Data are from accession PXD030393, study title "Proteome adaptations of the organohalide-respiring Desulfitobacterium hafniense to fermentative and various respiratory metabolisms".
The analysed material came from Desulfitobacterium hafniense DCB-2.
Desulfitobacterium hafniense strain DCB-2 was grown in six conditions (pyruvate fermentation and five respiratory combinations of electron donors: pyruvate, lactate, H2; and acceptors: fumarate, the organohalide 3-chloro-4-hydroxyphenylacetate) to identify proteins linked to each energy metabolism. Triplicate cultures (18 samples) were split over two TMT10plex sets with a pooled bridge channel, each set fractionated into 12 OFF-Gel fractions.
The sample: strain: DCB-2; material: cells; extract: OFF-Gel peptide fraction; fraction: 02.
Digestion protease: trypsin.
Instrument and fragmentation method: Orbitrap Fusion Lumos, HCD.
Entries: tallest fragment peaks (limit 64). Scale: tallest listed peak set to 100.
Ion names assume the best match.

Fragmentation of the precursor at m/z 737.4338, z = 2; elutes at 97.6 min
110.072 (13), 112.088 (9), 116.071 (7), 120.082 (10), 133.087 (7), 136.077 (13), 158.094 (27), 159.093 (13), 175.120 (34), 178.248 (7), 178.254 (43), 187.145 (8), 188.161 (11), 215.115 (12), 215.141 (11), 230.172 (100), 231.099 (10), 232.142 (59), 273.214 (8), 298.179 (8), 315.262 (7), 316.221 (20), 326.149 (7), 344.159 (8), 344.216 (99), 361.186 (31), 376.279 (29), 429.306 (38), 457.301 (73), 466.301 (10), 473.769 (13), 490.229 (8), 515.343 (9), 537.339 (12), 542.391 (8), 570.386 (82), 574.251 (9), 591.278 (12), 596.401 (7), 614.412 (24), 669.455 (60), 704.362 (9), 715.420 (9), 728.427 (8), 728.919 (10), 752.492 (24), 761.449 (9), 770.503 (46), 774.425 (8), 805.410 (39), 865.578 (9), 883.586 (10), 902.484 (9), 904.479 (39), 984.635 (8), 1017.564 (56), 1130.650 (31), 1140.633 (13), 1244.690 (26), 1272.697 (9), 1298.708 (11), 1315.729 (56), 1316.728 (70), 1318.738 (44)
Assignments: y1 (175.120) | y2 (232.142) | y3 (361.186) | y4 (490.229) | y5 (591.278) | y6 (704.362) | y7 (805.410) | y8 (904.479) | y9 (1017.564) | y10 (1130.650) | b1 (344.216) | b2 (457.301) | b3 (570.386) | b4 (669.455) | b5 (770.503) | b6 (883.586) | b7 (984.635) | y1-17 (158.094) | y2-17 (215.115) | y3-17 (344.159) | y5-17 (574.251) | b5-18 (752.492) | b6-18 (865.578) | a1 (316.221) | a2 (429.306) | a3 (542.391) | p-18(2+) (728.427) | p-17(2+) (728.919) | internal-TI-28 (187.145) | internal-TI (215.141) | internal-TE (231.099) | imm R-17 (112.088) | intact tag (230.172)
Best hit: (tmt)-NILVTITEEGR (high)
Mods: a TMT 6/10/11-plex tag on the N-terminus
Elemental formula: C61[13C]4H113N16[15N]O21
Calculated monoisotopic mass: 1472.8401 Da
Precursor error: +8.7 ppm
Intensity explained: 66%
Backbone bonds with an ion: 10 of 10
Protein match: Transcriptional regulator, MarR family (Dhaf_2360, B8FTF6)
Location: 96-106
Species: Desulfitobacterium hafniense
Observed mass: 1472.853 Da
Residues the ladder does not order: none